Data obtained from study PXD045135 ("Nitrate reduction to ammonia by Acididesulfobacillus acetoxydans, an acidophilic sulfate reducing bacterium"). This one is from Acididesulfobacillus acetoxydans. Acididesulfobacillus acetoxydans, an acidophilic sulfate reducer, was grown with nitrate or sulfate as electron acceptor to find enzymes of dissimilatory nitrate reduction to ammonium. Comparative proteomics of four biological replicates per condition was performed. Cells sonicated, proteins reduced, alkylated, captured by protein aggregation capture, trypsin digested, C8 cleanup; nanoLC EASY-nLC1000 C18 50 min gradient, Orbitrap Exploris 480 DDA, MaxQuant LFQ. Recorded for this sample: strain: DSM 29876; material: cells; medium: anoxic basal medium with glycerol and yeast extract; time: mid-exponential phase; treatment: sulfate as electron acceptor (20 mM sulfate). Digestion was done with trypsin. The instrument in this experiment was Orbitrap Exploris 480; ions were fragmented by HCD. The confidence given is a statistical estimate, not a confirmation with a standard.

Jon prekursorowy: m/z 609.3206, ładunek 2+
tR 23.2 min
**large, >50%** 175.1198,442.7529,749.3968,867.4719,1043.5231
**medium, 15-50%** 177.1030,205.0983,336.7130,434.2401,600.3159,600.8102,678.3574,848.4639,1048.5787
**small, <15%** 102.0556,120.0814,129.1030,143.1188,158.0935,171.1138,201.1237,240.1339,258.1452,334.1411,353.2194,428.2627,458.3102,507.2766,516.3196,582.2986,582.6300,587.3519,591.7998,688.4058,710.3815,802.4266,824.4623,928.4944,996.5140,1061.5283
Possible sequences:
- GFEPDRLLDR 99%
Molecular formula: C53H84N16O17; Theoretical neutral mass: 1216.6200 Da; Precursor error: +5.4 ppm; Share of listed intensity explained: 66%; Bonds covered: 6 of 9; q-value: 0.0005; Protein: 5-methylthioadenosine/S-adenosylhomocysteine deaminase (mtaD, A0A8S0W4Z5); Location: 44-53; Organism: Acididesulfobacillus acetoxydans; Order not shown by the fragments: G1-F2, P4-D5
Explained peaks:
- 175.12: y1
- 516.32: y4
- 336.71: y5^2
- 442.75: y7^2
- 507.28: y8^2
- 205.10: b2
- 334.14: b3
- 928.49: b8
- 1043.52: b9
- 158.09: y1-NH3
- 867.47: y7-NH3
- 434.24: y7-NH3^2
- 996.51: y8-NH3
- 177.10: a2
- 600.32: prec-H2O^2
- 600.81: prec-NH3^2
- 102.06: imm. E
- 120.08: imm. F
Probable co-eluting peptide: AVSLVASYPGVR/2 at m/z 609.85, with b2 171.11, b3 258.15, y4 428.26, y6 678.36, y7 749.40, y8 848.46, y10 1048.58